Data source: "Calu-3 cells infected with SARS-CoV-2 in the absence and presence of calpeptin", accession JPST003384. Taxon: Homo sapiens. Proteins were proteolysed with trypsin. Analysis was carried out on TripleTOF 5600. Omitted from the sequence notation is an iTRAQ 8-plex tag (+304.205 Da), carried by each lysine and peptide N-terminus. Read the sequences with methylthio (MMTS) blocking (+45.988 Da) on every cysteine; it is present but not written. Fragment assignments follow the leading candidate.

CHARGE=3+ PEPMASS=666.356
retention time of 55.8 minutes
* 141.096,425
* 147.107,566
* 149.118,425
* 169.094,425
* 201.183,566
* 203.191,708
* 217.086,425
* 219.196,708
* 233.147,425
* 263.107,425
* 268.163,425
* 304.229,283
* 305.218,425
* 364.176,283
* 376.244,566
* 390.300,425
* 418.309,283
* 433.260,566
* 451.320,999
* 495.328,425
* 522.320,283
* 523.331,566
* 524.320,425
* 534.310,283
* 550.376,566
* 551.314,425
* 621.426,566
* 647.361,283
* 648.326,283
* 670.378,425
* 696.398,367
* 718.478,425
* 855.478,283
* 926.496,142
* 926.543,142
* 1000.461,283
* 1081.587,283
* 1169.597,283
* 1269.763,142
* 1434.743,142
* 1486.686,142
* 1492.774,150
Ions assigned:
451.320 y1 +K
550.376 y2 +V
621.426 y3 +A
718.478 y4 +P
376.244 b1 +A
670.378 b3 +FF
495.328 a2
268.163 int PAV
Best hit: AFFPCFDTPAVK
How sure: almost certain, 99%
Protein's organism: Homo sapiens | Measured neutral mass: 1996.046 Da | Order not shown by the fragments: P4-T8